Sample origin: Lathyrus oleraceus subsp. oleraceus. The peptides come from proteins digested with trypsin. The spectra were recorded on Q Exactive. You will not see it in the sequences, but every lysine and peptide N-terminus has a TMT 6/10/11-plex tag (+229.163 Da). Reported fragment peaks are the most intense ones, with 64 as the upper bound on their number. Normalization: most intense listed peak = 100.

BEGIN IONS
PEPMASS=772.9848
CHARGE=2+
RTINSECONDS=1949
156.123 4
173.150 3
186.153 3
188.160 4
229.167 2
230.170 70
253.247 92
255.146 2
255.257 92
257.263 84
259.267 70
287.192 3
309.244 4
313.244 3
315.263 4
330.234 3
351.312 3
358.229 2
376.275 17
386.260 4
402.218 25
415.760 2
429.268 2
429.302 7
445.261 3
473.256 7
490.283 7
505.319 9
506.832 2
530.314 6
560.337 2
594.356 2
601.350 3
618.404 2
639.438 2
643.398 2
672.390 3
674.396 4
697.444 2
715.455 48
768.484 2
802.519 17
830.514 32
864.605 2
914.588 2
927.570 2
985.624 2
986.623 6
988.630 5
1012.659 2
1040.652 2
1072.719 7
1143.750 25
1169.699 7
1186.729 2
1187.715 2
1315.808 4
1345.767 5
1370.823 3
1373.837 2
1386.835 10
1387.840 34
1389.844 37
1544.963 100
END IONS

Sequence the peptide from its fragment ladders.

In neutral form, the 2+ precursor at m/z 772.9848 has a mass of 1543.955 Da.

Series: y; read from: C-terminus; start: water plus a proton (19.018):
y1 376.275: +357.257 = K(+229.16)
y2 505.319: +129.044 = E
y3 618.404: +113.085 = L/I
y4 715.455: +97.051 = P
y5 1072.719: +357.264 = K(+229.16)
y6 1143.750: +71.031 = A
MH+ minus the last y ion: 401.21 = possibly D + G, after taking off the terminal +229.16 (order not shown)

b ladder (N-terminus first), start = proton (1.007):
b1 287.192: +286.185 = G with the terminal +229.16
b2 402.218: +115.026 = D
b3 473.256: +71.038 = A
b4 830.514: +357.258 = K(+229.16)
b5 927.570: +97.056 = P
b6 1040.652: +113.082 = L/I
b7 1169.699: +129.047 = E
Beyond the last b ion, up to the whole peptide (MH+, less water): 357.25 = K(+229.16)

This spectrum was matched to GDAKPIEK, which has a computed mass of 1543.954 Da. The ladders do not distinguish L from I.

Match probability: 99%
Fragment matches:
m/z 230.170: tag ion
m/z 287.192: b1
m/z 358.229: y4++
m/z 376.275: y1
m/z 402.218: b2
m/z 415.760: b4++
m/z 445.261: a3
m/z 473.256: b3
m/z 505.319: y2
m/z 618.404: y3
m/z 639.438: internal AKPI
m/z 697.444: y4-H2O
m/z 715.455: y4
m/z 802.519: a4
m/z 830.514: b4
m/z 927.570: b5
m/z 1012.659: a6
m/z 1040.652: b6
m/z 1072.719: y5
m/z 1143.750: y6
m/z 1169.699: b7
m/z 1544.963: precursor